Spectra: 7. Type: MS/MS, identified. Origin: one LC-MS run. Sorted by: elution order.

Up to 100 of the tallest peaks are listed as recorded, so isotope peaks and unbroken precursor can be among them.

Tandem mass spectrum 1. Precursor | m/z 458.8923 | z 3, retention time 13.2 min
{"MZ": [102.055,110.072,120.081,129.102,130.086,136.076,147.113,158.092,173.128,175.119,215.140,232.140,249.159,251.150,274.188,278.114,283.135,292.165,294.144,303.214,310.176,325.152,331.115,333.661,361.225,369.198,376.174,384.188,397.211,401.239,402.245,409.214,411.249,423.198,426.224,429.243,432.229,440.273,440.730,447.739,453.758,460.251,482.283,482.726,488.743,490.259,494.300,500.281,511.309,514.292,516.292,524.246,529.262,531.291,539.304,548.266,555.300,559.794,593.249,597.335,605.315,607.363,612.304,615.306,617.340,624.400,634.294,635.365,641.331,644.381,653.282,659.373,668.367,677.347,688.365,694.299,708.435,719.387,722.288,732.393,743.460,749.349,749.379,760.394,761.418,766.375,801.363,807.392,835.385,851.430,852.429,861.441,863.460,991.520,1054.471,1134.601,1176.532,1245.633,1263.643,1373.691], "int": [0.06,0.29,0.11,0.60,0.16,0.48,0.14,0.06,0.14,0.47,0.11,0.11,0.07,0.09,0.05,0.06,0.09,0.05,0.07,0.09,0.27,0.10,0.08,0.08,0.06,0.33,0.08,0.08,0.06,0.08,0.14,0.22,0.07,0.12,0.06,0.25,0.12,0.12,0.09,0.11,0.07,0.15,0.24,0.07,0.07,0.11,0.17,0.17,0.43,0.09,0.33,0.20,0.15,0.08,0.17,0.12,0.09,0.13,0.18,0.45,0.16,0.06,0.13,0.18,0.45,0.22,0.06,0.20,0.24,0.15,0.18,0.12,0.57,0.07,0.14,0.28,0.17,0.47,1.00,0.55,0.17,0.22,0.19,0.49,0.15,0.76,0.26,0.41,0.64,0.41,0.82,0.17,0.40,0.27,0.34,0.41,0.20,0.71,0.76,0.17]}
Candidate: GPNDPKLEDAYR, probability 99%
Peaks accounted for:
766.38 → y6
136.08 → Y immonium
175.12 → y1
851.43 → b8
991.52 → y8
749.35 → y6-NH3
409.21 → y3
524.25 → y4
653.28 → y5
447.74 → y7++
102.06 → E immonium
158.09 → y1-NH3
426.22 → b8++

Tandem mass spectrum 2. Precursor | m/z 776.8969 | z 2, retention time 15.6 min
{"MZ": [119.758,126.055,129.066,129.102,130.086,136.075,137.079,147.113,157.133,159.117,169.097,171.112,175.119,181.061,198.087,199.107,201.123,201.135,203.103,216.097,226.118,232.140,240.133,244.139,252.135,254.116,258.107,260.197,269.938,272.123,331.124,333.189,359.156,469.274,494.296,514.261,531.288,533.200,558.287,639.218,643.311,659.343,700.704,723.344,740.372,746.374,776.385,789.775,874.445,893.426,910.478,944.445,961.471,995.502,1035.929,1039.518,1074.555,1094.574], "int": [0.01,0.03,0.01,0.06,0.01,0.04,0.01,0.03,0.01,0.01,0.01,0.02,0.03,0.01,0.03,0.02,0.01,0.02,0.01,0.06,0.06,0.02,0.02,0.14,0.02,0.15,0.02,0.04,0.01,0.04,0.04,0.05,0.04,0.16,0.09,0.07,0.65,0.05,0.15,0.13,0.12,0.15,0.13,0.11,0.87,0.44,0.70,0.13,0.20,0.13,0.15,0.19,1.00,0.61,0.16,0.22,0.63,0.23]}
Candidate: TNDKVTEEAAYAIK, probability 99%
Peaks accounted for:
995.50 → y9
1094.57 → y10
558.29 → b5
494.30 → y4
129.10 → y1-H2O
216.10 → b2
136.08 → Y immonium
331.12 → b3
260.20 → y2
198.09 → b2-H2O
147.11 → y1
130.09 → y1-NH3
137.08 → Y immonium 13C

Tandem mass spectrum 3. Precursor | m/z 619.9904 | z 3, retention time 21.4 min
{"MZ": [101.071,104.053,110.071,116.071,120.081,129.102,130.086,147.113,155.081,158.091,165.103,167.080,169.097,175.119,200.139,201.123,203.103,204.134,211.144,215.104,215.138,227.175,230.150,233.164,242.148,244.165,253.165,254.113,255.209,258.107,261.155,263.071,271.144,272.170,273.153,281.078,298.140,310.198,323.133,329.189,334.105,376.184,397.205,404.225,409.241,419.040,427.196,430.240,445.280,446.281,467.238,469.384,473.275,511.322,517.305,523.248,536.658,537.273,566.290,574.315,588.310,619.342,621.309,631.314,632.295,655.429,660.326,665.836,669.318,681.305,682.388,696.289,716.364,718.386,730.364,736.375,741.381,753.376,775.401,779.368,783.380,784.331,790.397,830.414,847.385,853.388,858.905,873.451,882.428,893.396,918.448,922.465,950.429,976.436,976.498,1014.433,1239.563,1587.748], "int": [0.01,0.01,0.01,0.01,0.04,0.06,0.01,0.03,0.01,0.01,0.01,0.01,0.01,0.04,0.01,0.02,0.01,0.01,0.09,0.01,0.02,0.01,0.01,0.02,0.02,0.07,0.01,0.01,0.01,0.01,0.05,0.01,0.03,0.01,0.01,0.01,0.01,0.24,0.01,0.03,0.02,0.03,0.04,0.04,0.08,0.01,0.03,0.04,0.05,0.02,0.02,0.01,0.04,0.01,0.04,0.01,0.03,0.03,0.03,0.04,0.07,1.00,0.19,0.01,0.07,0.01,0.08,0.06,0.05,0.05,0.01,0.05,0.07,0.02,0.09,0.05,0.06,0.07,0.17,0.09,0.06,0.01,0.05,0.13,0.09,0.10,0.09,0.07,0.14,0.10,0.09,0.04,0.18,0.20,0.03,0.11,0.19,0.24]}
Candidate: [-17.0265]-QTIANVTTKQESVVDNK, probability 90%
Peaks accounted for:
918.45 → y8
129.10 → y1-H2O
665.84 → y12-NH3++
261.16 → y2
790.40 → y7
574.32 → y5
397.21 → b4
376.18 → y3
147.11 → y1
130.09 → y1-NH3
101.07 → Q immonium
Probable co-eluting peptide: NFFNQSAPGTR [z=2] - y1 175.12, y4 430.24, y6 588.31, y7 716.36, y8 830.41

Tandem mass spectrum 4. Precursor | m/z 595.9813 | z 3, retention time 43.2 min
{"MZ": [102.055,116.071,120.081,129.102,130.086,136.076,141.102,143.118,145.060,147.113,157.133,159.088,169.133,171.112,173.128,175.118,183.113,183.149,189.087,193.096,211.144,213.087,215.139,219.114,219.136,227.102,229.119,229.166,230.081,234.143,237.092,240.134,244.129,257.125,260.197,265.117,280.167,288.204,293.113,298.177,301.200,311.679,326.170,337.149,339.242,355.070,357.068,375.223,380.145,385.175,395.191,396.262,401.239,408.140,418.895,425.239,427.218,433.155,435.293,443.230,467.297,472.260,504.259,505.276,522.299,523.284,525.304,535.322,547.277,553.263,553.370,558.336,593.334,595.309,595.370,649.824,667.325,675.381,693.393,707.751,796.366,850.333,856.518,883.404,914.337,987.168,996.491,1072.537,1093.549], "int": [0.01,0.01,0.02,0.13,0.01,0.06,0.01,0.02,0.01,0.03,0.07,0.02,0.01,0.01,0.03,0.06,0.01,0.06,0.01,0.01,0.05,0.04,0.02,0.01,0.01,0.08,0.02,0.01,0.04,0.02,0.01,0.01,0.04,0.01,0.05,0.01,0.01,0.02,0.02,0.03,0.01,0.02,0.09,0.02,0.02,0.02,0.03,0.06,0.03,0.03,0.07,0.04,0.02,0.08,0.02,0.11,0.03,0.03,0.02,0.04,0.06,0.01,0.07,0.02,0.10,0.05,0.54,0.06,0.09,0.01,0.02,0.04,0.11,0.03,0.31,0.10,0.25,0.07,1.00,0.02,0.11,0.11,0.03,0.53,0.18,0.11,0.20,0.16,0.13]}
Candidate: GLKPEPAPLSEYEDKL, probability 99%
Peaks accounted for:
693.39 → b7
525.30 → b5
883.40 → y7
667.33 → y5
996.49 → y8
1093.55 → y9
796.37 → y6
547.28 → y9++
227.10 → internal-PE
408.14 → internal-YED
395.19 → internal-PEPA
675.38 → b7-H2O
504.26 → y4
375.22 → y3
136.08 → Y immonium
183.15 → internal-PL-CO
260.20 → y2
211.14 → internal-PL
244.13 → internal-DK
396.26 → b4
595.31 → internal-PAPLSE
427.22 → internal-PLSE
380.15 → internal-SEY
298.18 → internal-PLS
293.11 → internal-EY
339.24 → internal-LKP
311.68 → b6++
143.12 → a2
280.17 → internal-PLS-H2O
171.11 → b2
265.12 → internal-EY-CO
141.10 → b3-H2O++
102.06 → E immonium

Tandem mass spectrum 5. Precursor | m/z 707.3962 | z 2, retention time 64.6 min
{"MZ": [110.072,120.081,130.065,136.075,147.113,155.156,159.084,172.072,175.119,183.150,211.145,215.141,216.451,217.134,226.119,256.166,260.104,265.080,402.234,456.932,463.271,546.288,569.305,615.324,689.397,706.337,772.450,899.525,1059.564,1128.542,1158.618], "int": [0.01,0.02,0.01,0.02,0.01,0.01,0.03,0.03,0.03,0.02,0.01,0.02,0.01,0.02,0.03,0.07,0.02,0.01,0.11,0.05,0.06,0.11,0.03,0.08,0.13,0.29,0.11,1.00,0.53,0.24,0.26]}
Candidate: GVVVC[+57.0215]PLGVLTGSR, probability 90%
Peaks accounted for:
899.53 → y9
1059.56 → y10
1158.62 → y11
689.40 → y7
256.17 → b3
175.12 → y1
260.10 → internal-VC[+57.0215]
183.15 → internal-PL-CO
215.14 → internal-LT
211.15 → internal-PL

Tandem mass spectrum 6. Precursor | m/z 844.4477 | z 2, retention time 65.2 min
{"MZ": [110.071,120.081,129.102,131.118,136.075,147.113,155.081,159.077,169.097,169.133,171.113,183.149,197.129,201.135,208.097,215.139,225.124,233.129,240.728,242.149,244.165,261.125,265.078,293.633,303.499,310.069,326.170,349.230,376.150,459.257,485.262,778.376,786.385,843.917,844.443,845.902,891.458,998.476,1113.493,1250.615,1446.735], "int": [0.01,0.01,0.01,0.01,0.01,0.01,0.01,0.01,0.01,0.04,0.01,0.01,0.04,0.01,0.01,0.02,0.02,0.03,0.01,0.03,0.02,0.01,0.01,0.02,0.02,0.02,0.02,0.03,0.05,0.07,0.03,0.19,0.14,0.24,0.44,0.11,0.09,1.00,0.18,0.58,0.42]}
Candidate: LQPVTSDFLDITNPK, probability 90%
Peaks accounted for:
1250.62 → y11
844.44 → precursor++
1446.74 → y13
459.26 → y4
242.15 → b2
225.12 → b2-NH3
244.17 → y2
129.10 → y1-H2O
120.08 → F immonium
147.11 → y1

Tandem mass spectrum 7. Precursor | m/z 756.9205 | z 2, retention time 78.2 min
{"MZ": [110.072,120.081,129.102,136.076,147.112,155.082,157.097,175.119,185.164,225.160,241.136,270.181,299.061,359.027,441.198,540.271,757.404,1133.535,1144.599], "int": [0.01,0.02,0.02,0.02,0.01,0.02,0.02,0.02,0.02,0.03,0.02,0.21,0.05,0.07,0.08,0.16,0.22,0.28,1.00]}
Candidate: GVLVPDEVVVEMVK, probability 90%
Peaks accounted for:
1144.60 → y10
270.18 → b3
441.20 → internal-VPDE
129.10 → a2
157.10 → b2
147.11 → y1

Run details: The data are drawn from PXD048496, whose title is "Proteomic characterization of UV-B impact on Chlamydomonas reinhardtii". This sample is of Chlamydomonas reinhardtii origin. The sample: material: cells, membrane-enriched pellet; treatment: control (UV-B blocked); time: 16 h; medium: High Salt Medium. Proteins were digested with trypsin. Instrument: Q Exactive HF.